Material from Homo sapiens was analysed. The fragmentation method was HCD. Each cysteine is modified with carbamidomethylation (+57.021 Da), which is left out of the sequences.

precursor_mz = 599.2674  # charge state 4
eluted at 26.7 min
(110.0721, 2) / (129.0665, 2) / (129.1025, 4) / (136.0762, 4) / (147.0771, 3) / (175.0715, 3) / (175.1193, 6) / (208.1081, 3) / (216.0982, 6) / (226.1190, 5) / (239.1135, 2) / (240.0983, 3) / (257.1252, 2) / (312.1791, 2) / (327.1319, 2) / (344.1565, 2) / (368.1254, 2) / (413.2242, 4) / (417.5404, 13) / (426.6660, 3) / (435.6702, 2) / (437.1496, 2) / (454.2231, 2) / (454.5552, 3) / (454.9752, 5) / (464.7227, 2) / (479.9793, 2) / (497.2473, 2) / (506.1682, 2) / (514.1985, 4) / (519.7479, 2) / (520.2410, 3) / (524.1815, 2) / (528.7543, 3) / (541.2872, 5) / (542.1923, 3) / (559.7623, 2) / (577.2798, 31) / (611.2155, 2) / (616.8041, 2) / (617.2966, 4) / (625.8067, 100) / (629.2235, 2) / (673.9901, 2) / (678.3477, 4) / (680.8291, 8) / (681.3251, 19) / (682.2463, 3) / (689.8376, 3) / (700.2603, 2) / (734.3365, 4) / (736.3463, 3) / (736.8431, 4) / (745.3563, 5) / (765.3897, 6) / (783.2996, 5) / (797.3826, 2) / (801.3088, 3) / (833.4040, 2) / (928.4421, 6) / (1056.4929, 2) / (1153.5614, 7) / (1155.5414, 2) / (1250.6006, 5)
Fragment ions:
ion	m/z
y1 +R	175.1193
y2 +H	312.1791
y3 +T	413.2242
y4 +Q	541.2872
y5 +H	678.3477
y7 +YS	928.4421
y7(2+)	464.7227
y8 +Q	1056.4929
y8(2+)	528.7543
y9 +P	1153.5614
y9(2+)	577.2798
y10 +P	1250.6006
y10(2+)	625.8067
y10(3+)	417.5404
y11(2+) +Q	689.8376
y13(2+) +SQ	797.3826
b2 +SS	175.0715
b5 +M[Oxidation]GY	542.1923
b6 +S	629.2235
b7 +A	700.2603
b8 +T	801.3088
y8-H2O(2+)	519.7479
y8-NH3(2+)	520.2410
y10-H2O(2+)	616.8041
y10-NH3(2+)	617.2966
y11-H2O(2+)	680.8291
y11-NH3(2+)	681.3251
y12-NH3(2+)	745.3563
b5-H2O	524.1815
b6-H2O	611.2155
b7-H2O	682.2463
b8-H2O	783.2996
a2	147.0771
a5	514.1985
internal SQ	216.0982
internal QP	226.1190
internal TH	239.1135
internal QQ	257.1252
internal SQQ	344.1565
internal M[Oxidation]GY	368.1254
Imm-H	110.0721
Imm-Y	136.0762
Call: SSM[Oxidation]GYSATSQQPPQYSHQTHR
Chance of being right: 99%
Molecular formula: C99H148N32O36S
Theoretical neutral mass: 2393.0455 Da
Share of listed intensity explained: 83%
Protein match: Cyclin-dependent kinase 8 (CDK8, P49336)
Observed mass: 2393.040 Da